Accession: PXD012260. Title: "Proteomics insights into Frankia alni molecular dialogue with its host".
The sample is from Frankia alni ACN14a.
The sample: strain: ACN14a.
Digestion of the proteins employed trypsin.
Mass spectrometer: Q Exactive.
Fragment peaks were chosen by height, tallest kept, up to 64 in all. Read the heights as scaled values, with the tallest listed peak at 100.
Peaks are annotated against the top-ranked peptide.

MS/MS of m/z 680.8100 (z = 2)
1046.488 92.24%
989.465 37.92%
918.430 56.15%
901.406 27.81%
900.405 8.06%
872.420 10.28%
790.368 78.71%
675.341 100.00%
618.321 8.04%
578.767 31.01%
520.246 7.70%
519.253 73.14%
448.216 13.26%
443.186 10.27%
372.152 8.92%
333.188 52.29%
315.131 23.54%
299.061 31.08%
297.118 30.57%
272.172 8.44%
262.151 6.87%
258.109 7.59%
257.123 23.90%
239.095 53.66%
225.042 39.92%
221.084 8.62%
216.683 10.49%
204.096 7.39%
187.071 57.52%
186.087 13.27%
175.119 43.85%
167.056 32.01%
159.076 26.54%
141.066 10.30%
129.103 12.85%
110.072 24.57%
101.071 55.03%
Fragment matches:
m/z 675.341: y7
m/z 1046.488: y11
m/z 790.368: y8
m/z 519.253: y5
m/z 187.071: b2
m/z 918.430: y9
m/z 101.071: imm(Q)
m/z 333.188: y3
m/z 175.119: y1
m/z 989.465: y10
m/z 578.767: y12-H2O^2+
m/z 297.118: b3-H2O
m/z 901.406: y9-NH3
m/z 159.076: a2
m/z 257.123: internal-QGA
m/z 315.131: b3
m/z 186.087: internal-QG
m/z 448.216: y4
m/z 443.186: b5
m/z 372.152: b4
m/z 618.321: y6
m/z 258.109: internal-EQ
m/z 262.151: y2
ID: GEQGAQDGVADASR (prob. 99%)
Elemental formula: C52H85N19O24
Bonds covered: 12 of 13
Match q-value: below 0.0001
From protein: Outer membrane protein (FRAAL0749, Q0RSN8)
Residues: 165-178
Organism: Frankia alni
Precursor neutral mass: 1359.605 Da
Order not shown by the fragments: G1-E2